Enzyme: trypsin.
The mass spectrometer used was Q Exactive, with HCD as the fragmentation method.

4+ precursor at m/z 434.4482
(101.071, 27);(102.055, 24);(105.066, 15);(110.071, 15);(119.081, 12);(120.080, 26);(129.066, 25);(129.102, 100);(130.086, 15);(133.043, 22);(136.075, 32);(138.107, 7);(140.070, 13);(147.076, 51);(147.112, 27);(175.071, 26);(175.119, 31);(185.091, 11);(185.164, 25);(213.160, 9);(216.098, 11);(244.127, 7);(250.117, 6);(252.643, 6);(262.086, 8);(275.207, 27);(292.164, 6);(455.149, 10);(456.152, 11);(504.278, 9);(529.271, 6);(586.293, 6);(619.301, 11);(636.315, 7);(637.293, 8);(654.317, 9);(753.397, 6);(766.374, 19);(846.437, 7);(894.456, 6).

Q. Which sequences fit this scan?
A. SSQTC(+57.02)NYKFDNDKK (near certain, 99%)

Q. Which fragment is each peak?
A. Imm-Q (101.07), Imm-F (120.08), y1-H2O (129.10), y1-NH3 (130.09), Imm-C(cam) (133.04), Imm-Y (136.08), y2^2 (138.11), a2 (147.08), y1 (147.11), b2 (175.07), int. SQ (216.10), y4-NH3^2 (244.13), y4^2 (252.64), int. TC(+57.02) (262.09), y2 (275.21), int. YK (292.16), y4 (504.28), y8^2 (529.27), y9^2 (586.29), y5 (619.30), y6 (766.37), y7 (894.46)

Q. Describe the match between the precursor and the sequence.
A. That is an error of -2.4 ppm, since the calculated m/z is 434.4493.

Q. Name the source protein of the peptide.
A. Apolipoprotein B-100 (LOC123723740, A0A1S3M8S7), residues 229 to 242; the same sequence is also encoded elsewhere (other genes: 1).

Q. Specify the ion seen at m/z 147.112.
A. The ion at m/z 147.112 is y1, corresponding to the last residue (K), charge 1+.

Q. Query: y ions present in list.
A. y1, y2, y4, y5, y6, y7, y8 and y9.